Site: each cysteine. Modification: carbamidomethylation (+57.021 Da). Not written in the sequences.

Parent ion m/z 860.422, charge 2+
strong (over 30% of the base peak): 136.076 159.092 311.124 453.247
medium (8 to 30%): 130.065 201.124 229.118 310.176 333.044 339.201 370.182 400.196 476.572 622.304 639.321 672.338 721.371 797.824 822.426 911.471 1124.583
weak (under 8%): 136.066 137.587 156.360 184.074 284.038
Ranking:
1. EVVGWTPAAVNWVYE | 90%
Mods: none
Theoretical neutral mass: 1718.8304 Da
Share of listed intensity explained: 77%
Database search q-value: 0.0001
Neutral mass: 1718.829 Da
Assignments: {"Y immonium": 136.076, "W immonium": 159.092, "a2": 201.124, "b2": 229.118, "b3-H2O": 310.176, "y2": 311.124, "int VNW": 400.196, "int PAAVN": 453.247, "b6": 672.338, "b8-H2O": 822.426, "b9": 911.471, "b11": 1124.583}

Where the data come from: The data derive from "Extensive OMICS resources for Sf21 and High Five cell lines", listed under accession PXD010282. The study's record names Spodoptera frugiperda and Trichoplusia ni. Sample conditions: strain: High Five; material: cells; extract: tryptic peptides, high pH reversed-phase prefractionated; method: MaxQuant Andromeda peak list, HCD FTMS. The digestion used trypsin. These are deconvoluted peaks, so an ion of higher charge, the precursor included, can appear at its 1+ m/z.